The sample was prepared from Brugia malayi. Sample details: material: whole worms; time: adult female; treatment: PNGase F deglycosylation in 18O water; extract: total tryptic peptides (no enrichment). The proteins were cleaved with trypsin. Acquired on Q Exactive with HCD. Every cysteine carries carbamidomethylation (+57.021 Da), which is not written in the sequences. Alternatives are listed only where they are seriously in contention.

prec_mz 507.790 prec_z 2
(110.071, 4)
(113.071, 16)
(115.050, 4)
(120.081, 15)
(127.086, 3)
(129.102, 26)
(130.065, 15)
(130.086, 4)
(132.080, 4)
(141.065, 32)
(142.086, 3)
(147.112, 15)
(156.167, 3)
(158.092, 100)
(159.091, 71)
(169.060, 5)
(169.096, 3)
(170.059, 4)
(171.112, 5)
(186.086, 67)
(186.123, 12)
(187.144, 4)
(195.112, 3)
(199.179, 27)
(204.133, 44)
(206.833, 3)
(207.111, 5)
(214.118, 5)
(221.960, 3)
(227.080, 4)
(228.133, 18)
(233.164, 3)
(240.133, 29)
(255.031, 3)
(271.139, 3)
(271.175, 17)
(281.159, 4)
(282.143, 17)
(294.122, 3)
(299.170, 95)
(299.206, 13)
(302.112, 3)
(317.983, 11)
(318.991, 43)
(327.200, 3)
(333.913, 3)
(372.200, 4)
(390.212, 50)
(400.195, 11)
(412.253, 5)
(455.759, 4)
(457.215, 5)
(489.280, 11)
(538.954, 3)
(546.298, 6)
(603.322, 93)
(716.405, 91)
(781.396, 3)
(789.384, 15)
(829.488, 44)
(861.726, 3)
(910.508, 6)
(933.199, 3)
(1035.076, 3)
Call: NALIGGVWGK, 0.99
Protein: Galectin (Bma-lec-3, A0A4E9FEV9)
Position in protein: 208-217
Protein's organism: Brugia malayi
Observed mass: 1013.565 Da
Matched peaks: a2 (158.092) | b3 (299.170) | y6 (603.322) | y7 (716.405) | imm W (159.091) | b2 (186.086) | y3 (390.212) | y8 (829.488) | y2 (204.133) | y1-H2O (129.102) | IGG internal (228.133) | b3-NH3 (282.143) | a3 (271.175) | y1 (147.112) | y2-H2O (186.123) | GGVW internal (400.195) | y4 (489.280) | y5 (546.298) | GGV internal (214.118) | b2-NH3 (169.060) | IG internal (171.112) | b4 (412.253) | y3-H2O (372.200) | y1-NH3 (130.086) | GG internal (115.050) | b3-H2O (281.159) | IGGV internal (327.200)